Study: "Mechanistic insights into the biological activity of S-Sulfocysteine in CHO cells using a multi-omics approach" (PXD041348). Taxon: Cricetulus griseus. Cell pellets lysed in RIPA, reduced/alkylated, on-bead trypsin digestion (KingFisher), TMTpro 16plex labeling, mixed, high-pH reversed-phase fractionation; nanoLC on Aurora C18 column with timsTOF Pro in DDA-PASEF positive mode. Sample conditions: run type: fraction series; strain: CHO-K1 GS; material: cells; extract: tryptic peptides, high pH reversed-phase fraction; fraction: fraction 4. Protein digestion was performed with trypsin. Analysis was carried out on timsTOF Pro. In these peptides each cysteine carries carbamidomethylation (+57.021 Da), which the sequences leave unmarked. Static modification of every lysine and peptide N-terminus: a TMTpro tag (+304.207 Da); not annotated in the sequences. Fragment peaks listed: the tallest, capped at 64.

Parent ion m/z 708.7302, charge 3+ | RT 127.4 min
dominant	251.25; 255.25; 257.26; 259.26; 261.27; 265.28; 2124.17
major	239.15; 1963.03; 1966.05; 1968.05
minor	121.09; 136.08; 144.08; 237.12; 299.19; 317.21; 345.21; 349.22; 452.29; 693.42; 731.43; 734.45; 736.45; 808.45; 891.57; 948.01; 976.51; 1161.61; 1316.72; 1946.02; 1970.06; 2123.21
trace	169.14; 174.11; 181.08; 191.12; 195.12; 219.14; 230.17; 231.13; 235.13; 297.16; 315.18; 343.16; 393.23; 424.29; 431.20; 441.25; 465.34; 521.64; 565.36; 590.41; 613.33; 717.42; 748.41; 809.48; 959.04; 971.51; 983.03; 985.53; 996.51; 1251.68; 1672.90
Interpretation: FLQDYFDGNLKR, probable, 90%
PTMs: only the fixed ones | Elemental formula: C86[13C]14H152N20[15N]4O26 | Monoisotopic mass: 2123.1661 Da | Error: +1.3 ppm | Matched intensity: 16% | Neutral mass: 2123.169 Da | Residues the ladder does not order: F6-D7, G8-R12
Assignments: 136.08 -> imm Y, 424.29 -> a1, 452.29 -> b1, 565.36 -> b2, 693.42 -> b3, 808.45 -> b4, 891.57 -> y5, 971.51 -> b5, 1316.72 -> y8, 1672.90 -> y11, 2124.17 -> prec